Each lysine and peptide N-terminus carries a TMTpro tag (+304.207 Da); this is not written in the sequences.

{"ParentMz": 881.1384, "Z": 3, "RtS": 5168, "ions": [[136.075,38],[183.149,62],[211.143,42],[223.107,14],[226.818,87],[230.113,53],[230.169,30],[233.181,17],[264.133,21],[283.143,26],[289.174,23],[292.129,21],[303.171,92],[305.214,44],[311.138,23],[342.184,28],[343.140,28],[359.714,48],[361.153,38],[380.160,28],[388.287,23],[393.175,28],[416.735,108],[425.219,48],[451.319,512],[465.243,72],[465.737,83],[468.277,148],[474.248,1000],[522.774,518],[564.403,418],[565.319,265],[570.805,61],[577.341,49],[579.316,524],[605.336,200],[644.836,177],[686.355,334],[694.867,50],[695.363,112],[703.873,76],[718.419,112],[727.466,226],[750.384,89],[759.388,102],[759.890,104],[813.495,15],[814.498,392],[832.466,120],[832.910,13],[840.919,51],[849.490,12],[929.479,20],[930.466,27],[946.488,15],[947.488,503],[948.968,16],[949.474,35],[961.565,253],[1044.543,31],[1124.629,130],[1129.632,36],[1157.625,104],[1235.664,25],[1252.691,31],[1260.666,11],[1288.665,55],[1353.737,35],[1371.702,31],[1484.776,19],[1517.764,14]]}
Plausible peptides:
* YHLNDPIMTQYFSYLK | secure, 99%
Modified residues: only the fixed ones
Elemental formula: C112[13C]14H187N23[15N]4O32S
Calculated mass: 2640.3907 Da
Intensity explained: 91%
Precursor neutral mass: 2640.393 Da
What each peak is: imm Y (136.075) | int(PI-CO) (183.149) | int(PI) (211.143) | int(TQ) (230.113) | int(QY-CO) (264.133) | int(YF-CO) (283.143) | int(QY) (292.129) | b(2)++ (303.171) | whole tag (305.214) | int(YF) (311.138) | int(PIM) (342.184) | b(3)++ (359.714) | int(MTQ) (361.153) | int(TQY) (393.175) | b(4)++ (416.735) | y(1)+ (451.319) | b(5)-H2O++ (465.243) | b(5)-NH3++ (465.737) | b(1)+ (468.277) | b(5)++ (474.248) | b(6)++ (522.774) | y(2)+ (564.403) | b(7)-NH3++ (570.805) | a(2)+ (577.341) | b(7)++ (579.316) | b(2)+ (605.336) | b(8)++ (644.836) | b(9)-H2O++ (686.355) | b(9)++ (695.363) | b(3)+ (718.419) | y(3)+ (727.466) | b(10)-H2O++ (750.384) | b(10)++ (759.388) | b(10)++ M+1 (759.890) | y(4)+ (814.498) | b(4)+ (832.466) | b(11)++ (840.919) | b(5)-H2O+ (929.479) | b(5)-NH3+ (930.466) | b(5)+ (947.488) | b(13)-H2O++ (948.968) | b(13)-H2O++ M+1 (949.474) | y(5)+ (961.565) | b(6)+ (1044.543) | y(6)+ (1124.629) | a(7)+ (1129.632) | b(7)+ (1157.625) | y(7)-NH3+ (1235.664) | y(7)+ (1252.691) | a(8)+ (1260.666) | b(8)+ (1288.665) | y(8)+ (1353.737) | b(9)-H2O+ (1371.702) | y(9)+ (1484.776) | b(10)+ (1517.764)

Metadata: The proteins had been digested by trypsin. Acquisition was done on Orbitrap Fusion Lumos.